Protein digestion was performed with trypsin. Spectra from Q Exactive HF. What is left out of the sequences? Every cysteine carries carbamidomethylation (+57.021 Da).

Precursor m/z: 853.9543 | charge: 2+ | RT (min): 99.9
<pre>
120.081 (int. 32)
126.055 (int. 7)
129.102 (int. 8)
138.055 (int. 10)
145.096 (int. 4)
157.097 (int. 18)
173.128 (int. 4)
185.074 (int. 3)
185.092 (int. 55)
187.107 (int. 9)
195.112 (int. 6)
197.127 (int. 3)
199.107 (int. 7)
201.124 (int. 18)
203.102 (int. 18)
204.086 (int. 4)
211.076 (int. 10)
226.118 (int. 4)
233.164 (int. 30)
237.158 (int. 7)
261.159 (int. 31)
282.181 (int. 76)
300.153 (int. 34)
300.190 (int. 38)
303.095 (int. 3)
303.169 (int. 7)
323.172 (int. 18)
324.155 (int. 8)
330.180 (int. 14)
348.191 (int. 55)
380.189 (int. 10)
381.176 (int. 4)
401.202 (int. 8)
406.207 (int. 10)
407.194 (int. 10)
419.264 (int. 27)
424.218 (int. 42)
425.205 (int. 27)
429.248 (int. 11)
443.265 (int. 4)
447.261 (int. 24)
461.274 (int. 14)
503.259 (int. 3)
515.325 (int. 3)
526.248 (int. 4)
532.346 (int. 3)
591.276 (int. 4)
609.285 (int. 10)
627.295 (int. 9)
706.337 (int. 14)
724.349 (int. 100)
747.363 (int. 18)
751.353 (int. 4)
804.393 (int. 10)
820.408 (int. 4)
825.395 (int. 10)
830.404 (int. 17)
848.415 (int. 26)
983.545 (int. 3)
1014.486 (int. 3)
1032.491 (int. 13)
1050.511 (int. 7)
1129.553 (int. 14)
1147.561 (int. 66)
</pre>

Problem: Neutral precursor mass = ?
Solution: Take the m/z, subtract 1.00728, multiply what remains by 2, and you get 1705.894 Da.

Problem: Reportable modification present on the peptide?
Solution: No, none to report.

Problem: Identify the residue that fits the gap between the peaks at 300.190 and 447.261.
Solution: A residue mass of 147.068, that of phenylalanine (F), matches the observed gap of 147.071.

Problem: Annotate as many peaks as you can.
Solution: y2 +SP = 203.102, y3 +P = 300.153, y4 +T = 401.202, y6 +PE = 627.295, y7 +P = 724.349, y8 +T = 825.395, y10 +PQ = 1050.511, y11 +P = 1147.561, b2 +VS = 187.107, b3 +L = 300.190, b4 +F = 447.261, b9 = 983.545, y2-H2O = 185.092, y6-H2O = 609.285, y7-H2O = 706.337, y10-H2O = 1032.491, y11-H2O = 1129.553, b3-H2O = 282.181, b4-H2O = 429.248, a4 = 419.264, int SL-CO = 173.128, int PP = 195.112, int TP = 199.107, int SL = 201.124, int PQ = 226.118, int LF-CO = 233.164, int LF = 261.159, int PPQ = 323.172, int PPE = 324.155, int SLF-H2O = 330.180, int SLF = 348.191, int PPQT = 424.218, int TPPE = 425.205, int SLFI = 461.274, immonium F = 120.081

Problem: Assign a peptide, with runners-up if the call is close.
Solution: VSLFIPPQTPPETPSP (very strong, 99%)

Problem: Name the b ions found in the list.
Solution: b2, b3, b4 and b9.

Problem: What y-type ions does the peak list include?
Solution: y2, y3, y4, y6, y7, y8, y10 and y11.